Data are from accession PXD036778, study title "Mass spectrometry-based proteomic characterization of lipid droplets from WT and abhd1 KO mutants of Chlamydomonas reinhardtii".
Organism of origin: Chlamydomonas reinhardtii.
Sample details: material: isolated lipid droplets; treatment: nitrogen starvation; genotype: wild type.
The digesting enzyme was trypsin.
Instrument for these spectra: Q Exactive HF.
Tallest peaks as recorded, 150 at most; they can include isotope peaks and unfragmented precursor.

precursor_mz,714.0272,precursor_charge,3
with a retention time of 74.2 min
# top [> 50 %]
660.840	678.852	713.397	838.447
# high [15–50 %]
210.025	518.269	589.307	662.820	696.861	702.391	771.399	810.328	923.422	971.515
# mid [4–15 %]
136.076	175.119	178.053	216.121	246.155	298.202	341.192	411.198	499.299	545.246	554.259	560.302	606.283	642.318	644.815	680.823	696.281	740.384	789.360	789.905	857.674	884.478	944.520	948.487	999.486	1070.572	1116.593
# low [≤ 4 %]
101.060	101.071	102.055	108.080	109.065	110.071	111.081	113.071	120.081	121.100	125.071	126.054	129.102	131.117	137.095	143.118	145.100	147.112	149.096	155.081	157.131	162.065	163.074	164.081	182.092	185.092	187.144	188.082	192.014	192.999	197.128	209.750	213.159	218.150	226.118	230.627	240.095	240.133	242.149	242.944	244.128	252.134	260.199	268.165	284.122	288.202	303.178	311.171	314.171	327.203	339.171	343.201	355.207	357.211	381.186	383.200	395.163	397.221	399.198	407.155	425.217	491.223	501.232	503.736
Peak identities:
175.119  y1 +R
303.178  y2 +Q
216.121  y3^2 +Q
518.269  y4 +S
589.307  y5 +A
702.391  y6 +L
944.520  y8 +EL
1116.593  y10 +TA
923.422  b9
771.399  y15-NH3^2
503.736  b10-H2O^2
554.259  b11-H2O^2
314.171  internal AEL
101.071  imm. Q
102.055  imm. E
110.071  imm. H
Putative peptide: LSHDEGGNITTAELLASQQR, 0.99
Elemental formula: C88H146N28O34 | Theoretical neutral mass: 2139.0556 Da | Share of listed intensity explained: 24% | From protein: Patatin (CHLRE_06g262400v5, A0A2K3DMS3) | Residues: 56-75 | Protein's organism: Chlamydomonas reinhardtii | Neutral mass: 2139.060 Da | Order not fixed by the main ion series: L1-I9, T11-A12, E13-L14
Further peaks fit a co-eluting peptide: LTAAVSLPNPASSAK (2+, m/z 713.90): y1 147.112, y2 218.150, b4 357.211, y6 560.302, y9 884.478, y10 971.515